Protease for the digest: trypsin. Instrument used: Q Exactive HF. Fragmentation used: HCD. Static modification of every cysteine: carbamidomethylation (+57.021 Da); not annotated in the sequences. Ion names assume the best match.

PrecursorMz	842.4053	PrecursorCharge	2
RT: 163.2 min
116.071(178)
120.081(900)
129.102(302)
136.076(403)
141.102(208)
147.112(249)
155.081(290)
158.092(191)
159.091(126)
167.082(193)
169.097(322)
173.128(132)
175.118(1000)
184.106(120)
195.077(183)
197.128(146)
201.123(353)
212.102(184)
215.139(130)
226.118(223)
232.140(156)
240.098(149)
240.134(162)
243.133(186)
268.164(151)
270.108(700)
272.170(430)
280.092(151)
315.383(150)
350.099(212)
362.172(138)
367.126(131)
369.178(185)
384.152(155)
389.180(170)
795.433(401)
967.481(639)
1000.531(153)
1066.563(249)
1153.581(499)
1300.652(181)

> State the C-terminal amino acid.
Arginine, written R.

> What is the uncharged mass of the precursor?
1682.796 Da, which is the difference m/z − 1.00728 multiplied by 2.

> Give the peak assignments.
120.081 = Imm-F; 136.076 = Imm-Y; 155.081 = int PG; 158.092 = y1-17; 173.128 = int TV-28; 175.118 = y1; 184.106 = a2; 195.077 = b2-17; 201.123 = int TV; 212.102 = b2; 232.140 = y2; 270.108 = int PGD; 367.126 = b4-17; 384.152 = b4; 795.433 = y7; 967.481 = y9; 1153.581 = y11; 1300.652 = y12

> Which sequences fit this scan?
NPGDFSVGDTVSIYGR
Confidence: almost certain
Close rivals: none close